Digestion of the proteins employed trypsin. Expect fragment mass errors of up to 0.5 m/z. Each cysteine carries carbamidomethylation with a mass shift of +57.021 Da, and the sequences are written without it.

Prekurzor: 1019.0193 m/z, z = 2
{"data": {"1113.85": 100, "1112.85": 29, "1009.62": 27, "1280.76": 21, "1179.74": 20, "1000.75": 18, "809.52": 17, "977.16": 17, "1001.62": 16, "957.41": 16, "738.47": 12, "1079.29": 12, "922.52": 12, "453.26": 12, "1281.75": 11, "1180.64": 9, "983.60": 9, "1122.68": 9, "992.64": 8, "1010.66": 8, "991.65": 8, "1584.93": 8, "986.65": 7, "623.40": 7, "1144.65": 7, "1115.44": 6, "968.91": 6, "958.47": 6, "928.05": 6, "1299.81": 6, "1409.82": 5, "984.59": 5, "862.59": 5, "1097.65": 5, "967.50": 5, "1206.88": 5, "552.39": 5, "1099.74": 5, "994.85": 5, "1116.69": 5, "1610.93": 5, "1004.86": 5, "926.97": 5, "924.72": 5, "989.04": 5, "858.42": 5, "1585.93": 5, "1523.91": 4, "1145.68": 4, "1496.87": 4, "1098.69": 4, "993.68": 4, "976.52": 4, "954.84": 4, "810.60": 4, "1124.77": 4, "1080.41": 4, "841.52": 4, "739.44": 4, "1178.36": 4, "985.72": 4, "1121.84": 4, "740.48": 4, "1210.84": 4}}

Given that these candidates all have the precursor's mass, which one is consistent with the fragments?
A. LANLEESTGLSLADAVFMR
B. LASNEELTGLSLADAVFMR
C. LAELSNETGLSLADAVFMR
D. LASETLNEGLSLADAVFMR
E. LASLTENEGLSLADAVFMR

C = LAELSNETGLSLADAVFMR.

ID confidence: 99%
Interpreted peaks: 453.26 y3 | 552.39 y4 | 623.40 y5 | 738.47 y6 | 809.52 y7 | 810.60 y7 iso1 | 841.52 b8-NH3 | 858.42 b8 | 862.59 y16++ | 922.52 y8 | 991.65 y9-H2O | 992.64 y9-NH3 | 993.68 y9-NH3 iso1 | 1009.62 y9 | 1010.66 y9 iso1 | 1097.65 b11-H2O | 1122.68 y10 | 1179.74 y11 | 1180.64 y11 iso1 | 1210.84 b12-H2O | 1280.76 y12 | 1299.81 b13 | 1409.82 y13 | 1523.91 y14 | 1584.93 b16 | 1585.93 b16 iso1 | 1610.93 y15